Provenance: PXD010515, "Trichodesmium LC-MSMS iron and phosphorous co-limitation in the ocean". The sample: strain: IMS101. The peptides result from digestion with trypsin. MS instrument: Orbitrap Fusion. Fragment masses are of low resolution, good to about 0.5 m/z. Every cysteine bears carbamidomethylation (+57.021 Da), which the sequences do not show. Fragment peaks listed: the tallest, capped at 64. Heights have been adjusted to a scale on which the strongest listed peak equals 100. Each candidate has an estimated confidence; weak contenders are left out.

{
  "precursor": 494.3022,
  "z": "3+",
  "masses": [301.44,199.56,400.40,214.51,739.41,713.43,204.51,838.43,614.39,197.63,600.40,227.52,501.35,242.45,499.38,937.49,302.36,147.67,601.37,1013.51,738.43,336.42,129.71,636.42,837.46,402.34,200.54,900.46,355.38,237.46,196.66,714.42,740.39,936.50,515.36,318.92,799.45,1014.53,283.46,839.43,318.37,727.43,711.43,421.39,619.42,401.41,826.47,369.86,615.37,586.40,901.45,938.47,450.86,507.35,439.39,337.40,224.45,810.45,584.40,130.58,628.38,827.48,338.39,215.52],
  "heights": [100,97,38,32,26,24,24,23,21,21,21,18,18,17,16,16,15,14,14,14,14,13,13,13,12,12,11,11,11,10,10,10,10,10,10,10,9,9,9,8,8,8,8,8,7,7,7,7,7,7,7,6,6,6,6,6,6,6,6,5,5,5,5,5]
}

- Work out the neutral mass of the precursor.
  Taking the proton mass 1.00728 off the m/z and then multiplying by 3 gives 1479.885 Da.

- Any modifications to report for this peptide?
  None to report.

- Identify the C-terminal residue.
  Lysine, symbol K.

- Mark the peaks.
  y2 +GK 204.51, y3 +P 301.44, y4 +V 400.40, y5 +V 499.38, y6 +H 636.42, y6++ 318.92, y7 +Y 799.45, y8 +T 900.46, y9 +L 1013.51, y9++ 507.35, b3 +LIQ 355.38, a2 199.56, y4 13C 401.41, y8 13C 901.45, y9 13C 1014.53

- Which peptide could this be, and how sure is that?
  LIQILTYHVVPGK
ID confidence: firm, 99%